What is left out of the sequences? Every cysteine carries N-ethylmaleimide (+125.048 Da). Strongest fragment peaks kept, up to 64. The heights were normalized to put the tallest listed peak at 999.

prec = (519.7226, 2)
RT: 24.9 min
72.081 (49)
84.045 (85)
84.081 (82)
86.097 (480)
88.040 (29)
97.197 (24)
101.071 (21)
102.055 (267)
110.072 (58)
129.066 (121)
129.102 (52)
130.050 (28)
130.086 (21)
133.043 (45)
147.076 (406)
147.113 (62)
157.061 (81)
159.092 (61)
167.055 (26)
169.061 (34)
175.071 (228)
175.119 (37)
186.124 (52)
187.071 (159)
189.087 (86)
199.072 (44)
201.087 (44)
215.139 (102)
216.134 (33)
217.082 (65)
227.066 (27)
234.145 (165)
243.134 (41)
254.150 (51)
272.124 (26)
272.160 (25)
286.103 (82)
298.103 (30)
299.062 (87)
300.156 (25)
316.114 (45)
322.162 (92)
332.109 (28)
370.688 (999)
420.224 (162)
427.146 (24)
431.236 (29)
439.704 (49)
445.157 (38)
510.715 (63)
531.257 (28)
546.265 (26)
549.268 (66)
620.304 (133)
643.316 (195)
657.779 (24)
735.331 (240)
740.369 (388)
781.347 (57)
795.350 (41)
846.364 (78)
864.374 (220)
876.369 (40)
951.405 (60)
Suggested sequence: SSEDAEWSK [99%]
Formula: C43H63N11O19; Calculated monoisotopic mass: 1037.4302 Da; Precursor error: +0.5 ppm; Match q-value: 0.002; Measured neutral mass: 1037.431 Da; Cleavage: one end was not made by the enzyme
Annotated peaks:
a2 147.076
imm E 102.055
y6 735.331
b2 175.071
y7 864.374
y2 234.145
y3 420.224
y5 620.304
imm E-H2O 84.045
imm K-NH3 84.081
b3-H2O 286.103
b2-H2O 157.061
y7-H2O 846.364
y4 549.268
precursor-H2O++ 510.715
y1 147.113
imm W 159.092
y8 951.405
y1-H2O 129.102
internal-EDA 316.114
internal-EDAE 445.157
y2-H2O 216.134
internal-EDA-H2O 298.103
imm D 88.040
internal-SED 332.109
y4-H2O 531.257
y1-NH3 130.086

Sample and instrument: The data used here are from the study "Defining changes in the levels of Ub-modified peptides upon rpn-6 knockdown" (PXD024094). The sample was sourced from Caenorhabditis elegans. The sample: material: whole worms; genotype: wild type; time: day 5 of adulthood; extract: diGly (K-ε-GG) peptide enrichment; treatment: vector RNAi (control). Cleaved with trypsin. For these measurements the instrument was Q Exactive HF and fragmentation was done by HCD.